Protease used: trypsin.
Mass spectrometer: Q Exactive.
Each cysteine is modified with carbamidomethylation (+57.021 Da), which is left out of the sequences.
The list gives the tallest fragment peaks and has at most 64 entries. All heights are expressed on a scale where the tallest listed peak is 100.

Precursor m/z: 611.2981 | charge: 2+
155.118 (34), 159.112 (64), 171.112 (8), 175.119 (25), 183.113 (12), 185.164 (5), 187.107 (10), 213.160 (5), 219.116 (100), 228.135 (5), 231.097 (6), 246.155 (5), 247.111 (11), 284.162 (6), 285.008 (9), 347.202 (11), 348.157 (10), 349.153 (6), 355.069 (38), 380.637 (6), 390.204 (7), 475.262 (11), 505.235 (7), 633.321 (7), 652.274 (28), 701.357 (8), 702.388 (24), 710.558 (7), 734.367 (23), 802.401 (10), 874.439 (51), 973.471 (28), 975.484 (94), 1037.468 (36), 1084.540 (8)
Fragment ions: y1 +R (175.119), y2 +A (246.155), y3 +T (347.202), y4 +Q (475.262), y6 +NI (702.388), y8 +GD (874.439), y9 +T (975.484), b2 +M[Oxidation]V (247.111), b3 +T (348.157), b2-CH4SO (183.113), b3-CH4SO (284.162), a2 (219.116), internal NI (228.135)
Top candidate: M[Oxidation]VTGDNIQTAR 98%
Theoretical neutral mass: 1220.5819 Da
Precursor mass error: -0.2 ppm
Matched intensity: 51%
Cleavages seen: 7 of 10
Neutral mass: 1220.582 Da
Order taken from the database: M1-V2, G4-D5, N6-I7